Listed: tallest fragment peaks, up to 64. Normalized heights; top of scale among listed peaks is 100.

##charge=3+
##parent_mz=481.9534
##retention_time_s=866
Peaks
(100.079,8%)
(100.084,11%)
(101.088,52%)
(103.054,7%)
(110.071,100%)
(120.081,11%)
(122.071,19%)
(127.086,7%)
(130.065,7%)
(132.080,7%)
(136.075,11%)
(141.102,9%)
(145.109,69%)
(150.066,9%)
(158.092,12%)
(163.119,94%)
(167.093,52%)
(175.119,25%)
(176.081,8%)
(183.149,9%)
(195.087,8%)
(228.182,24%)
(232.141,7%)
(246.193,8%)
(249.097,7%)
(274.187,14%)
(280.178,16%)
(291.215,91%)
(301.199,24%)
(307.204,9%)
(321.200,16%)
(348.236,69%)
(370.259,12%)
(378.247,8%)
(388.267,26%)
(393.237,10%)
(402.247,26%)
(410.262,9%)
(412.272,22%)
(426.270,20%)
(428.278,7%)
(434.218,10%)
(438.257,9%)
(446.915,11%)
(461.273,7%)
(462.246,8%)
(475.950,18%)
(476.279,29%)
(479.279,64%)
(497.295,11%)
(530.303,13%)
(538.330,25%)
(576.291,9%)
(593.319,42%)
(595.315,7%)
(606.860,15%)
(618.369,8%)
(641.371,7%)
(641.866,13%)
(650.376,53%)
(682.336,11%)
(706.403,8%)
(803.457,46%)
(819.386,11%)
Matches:
1. (+144.10)-SHK(+144.10)PLNMGK(+144.10) | almost certain
Error: -0.7 ppm
Cleavages seen: 8 of 8
Peak labels: 291.22 -> y1, 348.24 -> y2, 479.28 -> y3, 593.32 -> y4, 706.40 -> y5, 803.46 -> y6, 538.33 -> y7++, 606.86 -> y8++, 232.14 -> b1, 321.20 -> b3++, 426.27 -> b5++, 274.19 -> y1-NH3, 462.25 -> y3-NH3, 576.29 -> y4-NH3, 475.95 -> prec-H2O+++, 476.28 -> prec-NH3+++, 370.26 -> int K(+144.10)P, 410.26 -> int HK(+144.10), 110.07 -> imm H, 145.11 -> tag ion

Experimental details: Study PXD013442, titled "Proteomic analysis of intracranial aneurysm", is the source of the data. Source organism: Homo sapiens. The sample: material: brain vessel tissue; groups in itraq mix: control and three intracranial aneurysm subgroups (pooled). Protease used: trypsin. Acquired on LTQ Orbitrap with HCD.